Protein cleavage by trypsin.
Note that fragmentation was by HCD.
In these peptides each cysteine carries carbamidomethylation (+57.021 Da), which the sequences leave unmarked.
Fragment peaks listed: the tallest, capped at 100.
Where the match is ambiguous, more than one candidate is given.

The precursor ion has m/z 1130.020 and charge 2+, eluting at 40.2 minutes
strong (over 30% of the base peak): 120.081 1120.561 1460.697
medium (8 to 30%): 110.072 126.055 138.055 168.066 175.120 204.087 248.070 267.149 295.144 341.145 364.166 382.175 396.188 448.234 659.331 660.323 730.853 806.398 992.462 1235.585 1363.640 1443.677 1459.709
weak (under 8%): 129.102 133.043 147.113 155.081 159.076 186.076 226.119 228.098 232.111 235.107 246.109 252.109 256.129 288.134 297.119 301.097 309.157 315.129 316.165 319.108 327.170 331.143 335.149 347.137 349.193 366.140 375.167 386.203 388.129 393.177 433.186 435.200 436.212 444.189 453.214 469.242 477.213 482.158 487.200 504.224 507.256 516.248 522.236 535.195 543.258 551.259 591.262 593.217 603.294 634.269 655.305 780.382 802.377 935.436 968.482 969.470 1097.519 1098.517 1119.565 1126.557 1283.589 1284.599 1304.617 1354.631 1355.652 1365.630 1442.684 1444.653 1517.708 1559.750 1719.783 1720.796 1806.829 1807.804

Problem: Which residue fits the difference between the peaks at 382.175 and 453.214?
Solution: A residue mass of 71.037, that of alanine (A), matches the observed gap of 71.039.

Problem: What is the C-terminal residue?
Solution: R = arginine.

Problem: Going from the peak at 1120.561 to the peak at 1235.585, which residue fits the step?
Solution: Observed 115.024, residue mass 115.027, matched to aspartate (D).

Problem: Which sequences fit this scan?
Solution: FFSASCVPGADKGQ(+0.98)FPNLCR
Chance of being right: 0.98
Alternatives: none close

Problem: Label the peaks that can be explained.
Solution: 120.081 = Imm-F, 133.043 = Imm-C(cam), 155.081 = internal PG, 159.076 = internal SA, 175.120 = y_1, 226.119 = internal PGA, 228.098 = internal SAS-H2O, 235.107 = internal FS, 246.109 = internal SAS, 248.070 = internal SC, 267.149 = a_2, 295.144 = b_2, 301.097 = internal ASC-H2O, 319.108 = internal ASC, 335.149 = y_2, 341.145 = internal PGAD, 347.137 = internal SCV, 364.166 = b_3-H2O, 382.175 = b_3, 393.177 = internal FSAS, 435.200 = b_4-H2O, 444.189 = internal SCVP, 448.234 = y_3, 453.214 = b_4, 469.242 = internal PGADK, 522.236 = b_5-H2O, 659.331 = y_5, 730.853 = y_13²⁺, 780.382 = y_14²⁺, 806.398 = y_6, 935.436 = y_7, 992.462 = y_8, 1120.561 = y_9, 1235.585 = y_10, 1363.640 = y_12, 1442.684 = y_13-H2O, 1443.677 = y_13-NH3, 1460.697 = y_13, 1559.750 = y_14, 1719.783 = y_15, 1720.796 = y_15+i, 1806.829 = y_16

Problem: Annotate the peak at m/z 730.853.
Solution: It is y_13²⁺ at m/z 730.853: the last 13 residues (PGADKGQFPNLCR), charge 2+.